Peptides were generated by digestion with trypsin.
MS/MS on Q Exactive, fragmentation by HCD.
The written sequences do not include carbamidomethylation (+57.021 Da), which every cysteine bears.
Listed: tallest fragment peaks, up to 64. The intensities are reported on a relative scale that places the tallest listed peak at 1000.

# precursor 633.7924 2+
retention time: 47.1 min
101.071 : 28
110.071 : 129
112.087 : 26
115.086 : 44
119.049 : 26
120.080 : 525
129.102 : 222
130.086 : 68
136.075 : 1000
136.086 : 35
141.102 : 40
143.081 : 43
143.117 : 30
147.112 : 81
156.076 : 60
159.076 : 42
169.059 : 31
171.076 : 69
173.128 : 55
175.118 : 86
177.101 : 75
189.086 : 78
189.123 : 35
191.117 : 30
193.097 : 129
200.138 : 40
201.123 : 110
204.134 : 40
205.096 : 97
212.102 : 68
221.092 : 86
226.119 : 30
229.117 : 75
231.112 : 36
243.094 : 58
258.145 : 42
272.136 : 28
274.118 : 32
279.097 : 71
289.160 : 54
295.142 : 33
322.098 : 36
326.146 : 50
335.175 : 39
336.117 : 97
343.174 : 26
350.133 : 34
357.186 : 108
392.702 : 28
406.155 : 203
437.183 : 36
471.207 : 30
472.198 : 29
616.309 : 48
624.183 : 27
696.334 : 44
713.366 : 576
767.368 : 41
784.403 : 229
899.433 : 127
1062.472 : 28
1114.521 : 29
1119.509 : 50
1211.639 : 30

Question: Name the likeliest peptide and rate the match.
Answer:
- FGYDAPNNVNR (prob. 0.99)

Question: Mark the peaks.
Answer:
ion	m/z
R-NH3 immonium	112.087
F immonium	120.080
Y immonium	136.075
y1+	175.118
a2+	177.101
internal GY-CO	193.097
b2+	205.096
internal PN	212.102
internal GY	221.092
y2-NH3+	272.136
internal YD	279.097
y2+	289.160
internal PNN	326.146
internal GYD	336.117
internal YDA	350.133
y6++	357.186
y7++	392.702
y5+	616.309
y6-NH3+	696.334
y6+	713.366
y7-NH3+	767.368
y7+	784.403
y8+	899.433
y10+	1119.509

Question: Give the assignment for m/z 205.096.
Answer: What appears at m/z 205.096 is b2+, namely the first 2 residues (FG), charge 1+.

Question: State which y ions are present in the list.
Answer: y1, y2, y5, y6, y7, y8 and y10.

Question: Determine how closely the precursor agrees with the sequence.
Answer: From the calculated m/z, 633.7967, an error of -6.8 ppm follows.

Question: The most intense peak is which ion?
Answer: m/z 136.075 = Y immonium; the immonium ion of tyrosine.